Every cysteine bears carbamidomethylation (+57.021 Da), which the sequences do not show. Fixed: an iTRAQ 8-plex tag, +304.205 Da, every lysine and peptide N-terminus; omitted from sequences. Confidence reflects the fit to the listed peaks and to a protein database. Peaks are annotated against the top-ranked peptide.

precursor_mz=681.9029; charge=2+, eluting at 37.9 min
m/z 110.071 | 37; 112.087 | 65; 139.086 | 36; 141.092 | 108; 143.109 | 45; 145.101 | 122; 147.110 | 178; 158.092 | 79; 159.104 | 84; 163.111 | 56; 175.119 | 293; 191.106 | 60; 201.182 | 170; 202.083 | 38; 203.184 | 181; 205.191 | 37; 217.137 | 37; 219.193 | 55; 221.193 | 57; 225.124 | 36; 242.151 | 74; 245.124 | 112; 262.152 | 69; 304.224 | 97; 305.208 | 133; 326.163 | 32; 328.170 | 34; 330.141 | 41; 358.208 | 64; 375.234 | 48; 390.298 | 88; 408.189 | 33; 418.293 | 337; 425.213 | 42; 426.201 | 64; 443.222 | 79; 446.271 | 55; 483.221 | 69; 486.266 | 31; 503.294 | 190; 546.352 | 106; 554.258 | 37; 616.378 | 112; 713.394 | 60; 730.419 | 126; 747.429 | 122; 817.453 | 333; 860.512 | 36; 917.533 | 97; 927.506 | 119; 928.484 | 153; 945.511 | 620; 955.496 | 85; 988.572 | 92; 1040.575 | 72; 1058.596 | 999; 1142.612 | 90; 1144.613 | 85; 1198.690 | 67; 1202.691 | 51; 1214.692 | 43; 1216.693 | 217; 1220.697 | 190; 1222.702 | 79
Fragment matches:
mz,ion
945.511,y9
418.293,b1
817.453,y8
175.119,y1
503.294,y5
928.484,y9-NH3
730.419,y7
747.429,b4
927.506,y9-H2O
616.378,y6
245.124,y2-NH3
546.352,b2
917.533,b6
988.572,b7
390.298,a1
158.092,y1-NH3
443.222,int QSNL
242.151,int LGA
262.152,y2
112.087,immonium R-NH3
358.208,y3-NH3
713.394,y7-NH3
446.271,y4
375.234,y3
330.141,int QSN
202.083,int SN
860.512,b5
486.266,y5-NH3
Plausible peptides:
* IQSNLGALSR 99%
Mods: only the fixed ones
Monoisotopic mass: 1361.7934 Da
Precursor error: -1.6 ppm
Share of listed intensity explained: 49%
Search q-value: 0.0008
Stretches of unproven order: none

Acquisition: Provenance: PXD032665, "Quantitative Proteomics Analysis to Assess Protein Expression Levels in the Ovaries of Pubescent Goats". Sample from Capra hircus. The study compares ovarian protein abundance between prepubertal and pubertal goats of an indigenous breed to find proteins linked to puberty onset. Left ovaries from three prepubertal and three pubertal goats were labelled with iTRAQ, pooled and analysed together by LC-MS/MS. Sample details: strain: Anhui white goat; material: ovary; itraq mix: prepubertal and pubertal ovaries. The digestion used trypsin. Spectra were acquired on Q Exactive HF.